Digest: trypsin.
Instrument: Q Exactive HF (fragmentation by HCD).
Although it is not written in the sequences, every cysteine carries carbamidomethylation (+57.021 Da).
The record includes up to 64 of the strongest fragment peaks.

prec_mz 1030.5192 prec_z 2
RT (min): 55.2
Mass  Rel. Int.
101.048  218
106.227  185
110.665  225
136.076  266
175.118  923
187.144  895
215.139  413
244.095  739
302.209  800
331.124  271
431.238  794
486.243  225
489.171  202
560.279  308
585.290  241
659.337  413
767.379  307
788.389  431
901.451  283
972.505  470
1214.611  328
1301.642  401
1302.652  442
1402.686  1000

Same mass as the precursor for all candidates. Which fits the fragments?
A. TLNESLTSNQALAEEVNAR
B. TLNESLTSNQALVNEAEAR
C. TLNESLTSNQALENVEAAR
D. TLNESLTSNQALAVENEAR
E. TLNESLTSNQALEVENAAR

It's E: TLNESLTSNQALEVENAAR. Looking at matched b and y ions, we get 7 for A, 7 for B, 8 for C, 7 for D and 10 for E.

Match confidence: 99%
Explained peaks:
- y13, 1402.686
- y1, 175.118
- a2, 187.144
- y4, 431.238
- internal NE, 244.095
- y9, 972.505
- y12 isotope, 1302.652
- y7, 788.389
- b2, 215.139
- y6, 659.337
- y12, 1301.642
- y11, 1214.611
- y5, 560.279
- internal NES, 331.124